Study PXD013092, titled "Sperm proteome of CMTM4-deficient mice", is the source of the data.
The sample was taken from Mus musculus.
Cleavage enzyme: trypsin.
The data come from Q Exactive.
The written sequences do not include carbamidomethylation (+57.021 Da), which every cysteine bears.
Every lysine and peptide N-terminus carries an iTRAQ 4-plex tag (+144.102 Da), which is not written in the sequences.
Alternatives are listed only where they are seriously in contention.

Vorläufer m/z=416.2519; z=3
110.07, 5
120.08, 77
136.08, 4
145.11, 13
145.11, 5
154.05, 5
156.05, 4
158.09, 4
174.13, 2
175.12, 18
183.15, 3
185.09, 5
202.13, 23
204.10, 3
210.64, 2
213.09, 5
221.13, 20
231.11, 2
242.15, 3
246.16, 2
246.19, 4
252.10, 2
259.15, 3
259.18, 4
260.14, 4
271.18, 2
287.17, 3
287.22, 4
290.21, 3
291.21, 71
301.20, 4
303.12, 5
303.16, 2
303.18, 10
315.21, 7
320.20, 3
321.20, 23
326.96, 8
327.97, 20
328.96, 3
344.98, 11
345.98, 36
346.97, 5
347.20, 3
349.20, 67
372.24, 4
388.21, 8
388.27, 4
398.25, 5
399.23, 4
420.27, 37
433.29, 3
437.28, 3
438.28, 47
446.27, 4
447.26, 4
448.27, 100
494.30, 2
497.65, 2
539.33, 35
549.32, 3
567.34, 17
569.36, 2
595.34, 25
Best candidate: GFVFITFK [0.99]
Elemental formula: C58[13C]6H95N11[15N]2O12
Theoretical neutral mass: 1245.7365 Da
Precursor mass error: -2.1 ppm
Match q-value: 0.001
Observed mass: 1245.734 Da
Peak assignments:
448.27,b3
120.08,imm. F
291.21,y1
349.20,b2
438.28,y2
420.27,a3
539.33,y3
595.34,b4
202.13,b1
321.20,a2
567.34,a4
145.11,whole tag
174.13,a1